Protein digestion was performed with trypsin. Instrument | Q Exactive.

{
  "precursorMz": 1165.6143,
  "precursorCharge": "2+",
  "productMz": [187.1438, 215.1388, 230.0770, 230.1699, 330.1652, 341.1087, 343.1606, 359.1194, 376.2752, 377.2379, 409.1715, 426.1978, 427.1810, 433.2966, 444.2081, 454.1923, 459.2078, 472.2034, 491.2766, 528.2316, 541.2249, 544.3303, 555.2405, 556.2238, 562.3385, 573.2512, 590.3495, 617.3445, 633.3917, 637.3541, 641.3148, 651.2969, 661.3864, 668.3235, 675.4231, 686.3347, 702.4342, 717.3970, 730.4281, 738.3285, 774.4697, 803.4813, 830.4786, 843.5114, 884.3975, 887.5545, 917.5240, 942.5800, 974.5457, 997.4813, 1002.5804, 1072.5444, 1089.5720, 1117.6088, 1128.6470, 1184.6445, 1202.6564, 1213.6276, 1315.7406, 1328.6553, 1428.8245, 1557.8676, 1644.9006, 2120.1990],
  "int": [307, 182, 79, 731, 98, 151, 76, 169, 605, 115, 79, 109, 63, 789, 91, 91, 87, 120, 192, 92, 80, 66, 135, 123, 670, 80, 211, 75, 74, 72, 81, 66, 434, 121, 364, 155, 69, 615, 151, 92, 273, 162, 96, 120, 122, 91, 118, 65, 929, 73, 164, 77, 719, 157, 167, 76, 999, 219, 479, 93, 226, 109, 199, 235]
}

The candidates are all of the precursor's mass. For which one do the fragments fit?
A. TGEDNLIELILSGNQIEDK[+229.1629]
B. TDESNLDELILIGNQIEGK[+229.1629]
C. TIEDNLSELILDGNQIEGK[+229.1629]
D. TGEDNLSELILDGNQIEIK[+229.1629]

Option C. Number of matched b and y ions: 1 for A, 7 for B, 17 for C and 1 for D.

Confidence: firm
Fragment annotation: y1 at 376.2752, y2 at 433.2966, y3 at 562.3385, y4 at 675.4231, y5 at 803.4813, y6 at 917.5240, y7 at 974.5457, y8 at 1089.5720, y9 at 1202.6564, y10 at 1315.7406, y11 at 1428.8245, y12 at 1557.8676, y13 at 1644.9006, b2 at 215.1388, b4 at 459.2078, b5 at 573.2512, b6 at 686.3347, y3-H2O at 544.3303, y8-NH3 at 1072.5444, y9-H2O at 1184.6445, b5-H2O at 555.2405, b5-NH3 at 556.2238, b6-H2O at 668.3235, b8-H2O at 884.3975, b9-H2O at 997.4813, a2 at 187.1438, int. DN at 230.0770, int. LSE at 330.1652, int. EDN-H2O at 341.1087, int. DNL at 343.1606, int. EDN at 359.1194, int. NLSE at 444.2081, int. IEDN at 472.2034, whole tag at 230.1699